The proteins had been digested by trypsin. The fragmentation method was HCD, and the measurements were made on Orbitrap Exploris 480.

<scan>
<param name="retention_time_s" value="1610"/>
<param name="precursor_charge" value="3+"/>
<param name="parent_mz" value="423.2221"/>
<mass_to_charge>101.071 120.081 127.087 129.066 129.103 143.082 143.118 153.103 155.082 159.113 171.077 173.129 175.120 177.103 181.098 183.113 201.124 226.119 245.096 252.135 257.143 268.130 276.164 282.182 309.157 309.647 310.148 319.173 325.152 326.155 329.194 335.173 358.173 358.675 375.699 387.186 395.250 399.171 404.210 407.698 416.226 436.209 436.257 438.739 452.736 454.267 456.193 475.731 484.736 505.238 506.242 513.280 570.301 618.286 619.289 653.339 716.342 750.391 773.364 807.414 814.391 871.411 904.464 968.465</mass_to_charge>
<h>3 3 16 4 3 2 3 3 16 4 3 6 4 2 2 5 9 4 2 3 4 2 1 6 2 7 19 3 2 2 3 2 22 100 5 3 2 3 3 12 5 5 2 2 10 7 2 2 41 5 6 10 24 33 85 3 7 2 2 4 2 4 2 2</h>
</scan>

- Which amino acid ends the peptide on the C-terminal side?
  R = arginine.

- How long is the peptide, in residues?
  Length: 13 residues.

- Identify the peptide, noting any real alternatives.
  1. ISVPGPM[Oxidation]GPSGPR (0.85)
2. ISVPGP[Oxidation]MGPSGPR (0.15)
Same sequence; the site is what is uncertain.

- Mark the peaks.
  175.120  y1
329.194  y3
416.226  y4
513.280  y5
257.143  y5^2+
570.301  y6
814.391  y8
407.698  y8^2+
871.411  y9
436.209  y9^2+
968.465  y10
484.736  y10^2+
201.124  b2
454.267  b5
653.339  y7-CH4SO
750.391  y8-CH4SO
375.699  y8-CH4SO^2+
807.414  y9-CH4SO
404.210  y9-CH4SO^2+
904.464  y10-CH4SO
452.736  y10-CH4SO^2+
475.731  y10-H2O^2+
183.113  b2-H2O
282.182  b3-H2O
436.257  b5-H2O
173.129  a2
252.135  internal PGP
399.171  internal PGPM[Oxidation]
456.193  internal PGPM[Oxidation]G

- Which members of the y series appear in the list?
  y1, y3, y4, y5, y6, y8, y9 and y10.

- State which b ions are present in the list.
  b2 and b5.

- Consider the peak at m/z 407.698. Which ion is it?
  The ion y8^2+ gives the peak at m/z 407.698; it corresponds to the last 8 residues (PMGPSGPR), charge 2+.

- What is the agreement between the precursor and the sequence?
  The mass error is +4.3 ppm, as the calculated m/z is 423.2203.